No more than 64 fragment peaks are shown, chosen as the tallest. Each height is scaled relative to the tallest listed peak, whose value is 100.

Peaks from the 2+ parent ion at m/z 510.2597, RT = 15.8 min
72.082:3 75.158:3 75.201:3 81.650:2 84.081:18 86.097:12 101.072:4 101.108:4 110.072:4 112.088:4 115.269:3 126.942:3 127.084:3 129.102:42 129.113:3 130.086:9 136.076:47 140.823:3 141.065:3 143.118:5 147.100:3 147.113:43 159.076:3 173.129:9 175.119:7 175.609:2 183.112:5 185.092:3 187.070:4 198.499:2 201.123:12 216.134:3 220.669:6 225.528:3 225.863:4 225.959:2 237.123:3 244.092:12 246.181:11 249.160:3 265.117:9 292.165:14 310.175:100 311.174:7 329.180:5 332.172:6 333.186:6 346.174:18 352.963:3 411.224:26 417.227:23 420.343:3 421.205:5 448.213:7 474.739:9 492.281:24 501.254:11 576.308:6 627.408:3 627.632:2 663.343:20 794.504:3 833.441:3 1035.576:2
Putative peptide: ADGLSKDASR
Assignment confidence: 99%
Mods: none
Calculated monoisotopic mass: 1018.5043 Da
Error: +0.5 ppm
Intensity explained: 25%
Backbone bonds with an ion: 8 of 9
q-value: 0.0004
Protein: Helicase-like transcription factor (HLTF, Q14527)
Residues: 350-359
Neutral mass: 1018.505 Da
Order not fixed by the main ion series: A8-S9
Matched peaks:
72.082 3 ?
75.158 3 ?
75.201 3 ?
81.650 2 ?
84.081 18 Imm-K-NH3
86.097 12 Imm-L/I
101.072 4 ?
101.108 4 Imm-K
110.072 4 ?
112.088 4 Imm-R-NH3
115.269 3 ?
126.942 3 ?
127.084 3 ?
129.102 42 ?
129.113 3 Imm-R
130.086 9 ?
136.076 47 ?
140.823 3 ?
141.065 3 ?
143.118 5 ?
147.100 3 ?
147.113 43 ?
159.076 3 a2+
173.129 9 ?
175.119 7 y1+
175.609 2 ?
183.112 5 ?
185.092 3 ?
187.070 4 b2+
198.499 2 ?
201.123 12 ?
216.134 3 ?
220.669 6 ?
225.528 3 ?
225.863 4 ?
225.959 2 ?
237.123 3 ?
244.092 12 b3+
246.181 11 ?
249.160 3 ?
265.117 9 ?
292.165 14 ?
310.175 100 ?
311.174 7 ?
329.180 5 ?
332.172 6 y6++
333.186 6 y3+
346.174 18 ?
352.963 3 ?
411.224 26 ?
417.227 23 y8++
420.343 3 ?
421.205 5 ?
448.213 7 y4+
474.739 9 y9++
492.281 24 ?
501.254 11 p-H2O++
576.308 6 y5+
627.408 3 ?
627.632 2 ?
663.343 20 y6+
794.504 3 ?
833.441 3 y8+
1035.576 2 ?

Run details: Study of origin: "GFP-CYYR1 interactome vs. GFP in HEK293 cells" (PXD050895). The sample originates from Homo sapiens. Experimental condition: strain: HEK293; material: cell lysate; extract: GFP-Trap affinity pull-down. Proteolytic enzyme: trypsin. Instrument: Q Exactive HF-X (fragmentation by HCD).